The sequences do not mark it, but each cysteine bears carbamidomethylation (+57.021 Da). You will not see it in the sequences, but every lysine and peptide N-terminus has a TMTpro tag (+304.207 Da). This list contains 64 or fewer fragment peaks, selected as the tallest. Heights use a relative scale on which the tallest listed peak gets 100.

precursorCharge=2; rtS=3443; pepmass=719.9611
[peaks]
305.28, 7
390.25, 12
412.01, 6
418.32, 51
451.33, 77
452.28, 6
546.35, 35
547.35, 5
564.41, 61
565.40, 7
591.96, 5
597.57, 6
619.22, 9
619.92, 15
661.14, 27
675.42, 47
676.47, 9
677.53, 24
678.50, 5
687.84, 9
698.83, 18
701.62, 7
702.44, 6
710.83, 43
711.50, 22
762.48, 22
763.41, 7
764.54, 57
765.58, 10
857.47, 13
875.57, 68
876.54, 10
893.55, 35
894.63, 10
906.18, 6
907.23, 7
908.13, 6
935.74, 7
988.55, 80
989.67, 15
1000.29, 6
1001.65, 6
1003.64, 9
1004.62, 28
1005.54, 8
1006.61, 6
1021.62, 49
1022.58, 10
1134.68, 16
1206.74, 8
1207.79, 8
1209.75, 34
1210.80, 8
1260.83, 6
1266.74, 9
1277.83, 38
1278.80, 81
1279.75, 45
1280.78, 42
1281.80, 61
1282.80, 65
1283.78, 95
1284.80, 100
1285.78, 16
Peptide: LQESLLK, 0.90
Mods: only the fixed ones
Molecular formula: C53[13C]14H117N11[15N]4O18
Monoisotopic mass: 1437.9052 Da
Precursor mass error: +1.7 ppm
Intensity explained: 49%
Bond coverage: 6 of 6
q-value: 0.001
Measured neutral mass: 1437.908 Da
Order not shown by the fragments: none
Annotation:
451.33 → y1 +K
564.41 → y2 +L
677.53 → y3 +L
764.54 → y4 +S
893.55 → y5 +E
1021.62 → y6 +Q
418.32 → b1 +L
546.35 → b2 +Q
675.42 → b3 +E
762.48 → b4 +S
875.57 → b5 +L
988.55 → b6 +L
1003.64 → y6-H2O
1004.62 → y6-NH3
857.47 → b5-H2O
390.25 → a1
710.83 → precursor-H2O(2+)
452.28 → y1 isotope
565.40 → y2 isotope
676.47 → b3 isotope
678.50 → y3 isotope
763.41 → b4 isotope
765.58 → y4 isotope
894.63 → y5 isotope
989.67 → b6 isotope
1005.54 → y6-NH3 isotope
1022.58 → y6 isotope

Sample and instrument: The sample was sourced from Homo sapiens. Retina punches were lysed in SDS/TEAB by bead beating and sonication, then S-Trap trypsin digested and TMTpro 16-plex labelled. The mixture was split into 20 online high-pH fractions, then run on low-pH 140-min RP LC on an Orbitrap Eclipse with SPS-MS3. The sample: material: retina (macular punch inferior to fovea); mixed in multiplex: post-mortem interval 12 h and 18 h, 7 donors; fraction: high pH fraction 30% acetonitrile. Digestion was done with trypsin. Measured on Orbitrap Eclipse (CID). Expect fragment mass errors of up to 0.5 m/z.